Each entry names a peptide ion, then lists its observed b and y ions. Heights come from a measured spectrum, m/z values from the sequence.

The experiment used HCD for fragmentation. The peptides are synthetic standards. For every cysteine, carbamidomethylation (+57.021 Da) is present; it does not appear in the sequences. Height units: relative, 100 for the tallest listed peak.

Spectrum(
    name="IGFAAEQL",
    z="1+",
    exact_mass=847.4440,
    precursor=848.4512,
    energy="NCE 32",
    peaks=[(132.102, 10, "y1"), (171.113, 11, "b2"), (260.160, 57, "y2"), (318.181, 100, "b3"), (389.218, 59, "b4"), (460.255, 43, "b5"), (531.277, 7, "y5"), (589.298, 38, "b6"), (678.346, 3, "y6"), (717.357, 27, "b7"), (735.367, 5, "y7")]
)

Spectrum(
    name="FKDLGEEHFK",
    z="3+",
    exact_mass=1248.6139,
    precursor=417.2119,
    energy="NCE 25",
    peaks=[(147.113, 16, "y1"), (216.124, 10, "y3^2"), (276.171, 25, "b2"), (280.645, 15, "y4^2"), (294.181, 29, "y2"), (345.166, 7, "y5^2"), (345.676, 7, "b6^2"), (373.677, 25, "y6^2"), (391.198, 19, "b3"), (410.198, 2, "b7^2"), (430.219, 39, "y7^2"), (431.240, 22, "y3"), (478.727, 23, "b8^2"), (487.733, 91, "y8^2"), (504.282, 4, "b4"), (551.780, 100, "y9^2"), (560.283, 25, "y4"), (689.325, 12, "y5"), (690.346, 11, "b6"), (746.347, 75, "y6"), (819.388, 4, "b7"), (859.431, 6, "y7"), (956.447, 4, "b8"), (974.458, 8, "y8")]
)

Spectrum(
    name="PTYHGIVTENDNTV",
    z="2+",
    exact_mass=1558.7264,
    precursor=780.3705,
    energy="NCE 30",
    peaks=[(110.071, 13, "imm. H"), (118.086, 6, "y1"), (199.108, 15, "b2"), (219.134, 49, "y2"), (333.177, 6, "y3"), (362.171, 6, "b3"), (499.230, 36, "b4"), (499.751, 8, "b9^2"), (556.251, 30, "b5"), (556.772, 11, "b10^2"), (614.286, 36, "b11^2"), (669.336, 87, "b6"), (671.307, 16, "b12^2"), (721.831, 23, "b13^2"), (768.404, 100, "b7"), (869.452, 20, "b8"), (998.494, 37, "b9"), (1112.537, 22, "b10"), (1227.564, 45, "b11")]
)

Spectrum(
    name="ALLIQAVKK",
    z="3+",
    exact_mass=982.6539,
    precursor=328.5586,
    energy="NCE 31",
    peaks=[(147.113, 60, "y1"), (185.128, 46, "b2"), (275.208, 83, "y2"), (298.213, 6, "b3"), (343.732, 22, "y6^2"), (374.276, 35, "y3"), (400.274, 7, "y7^2"), (445.313, 73, "y4"), (573.372, 100, "y5"), (686.456, 57, "y6"), (799.540, 9, "y7")]
)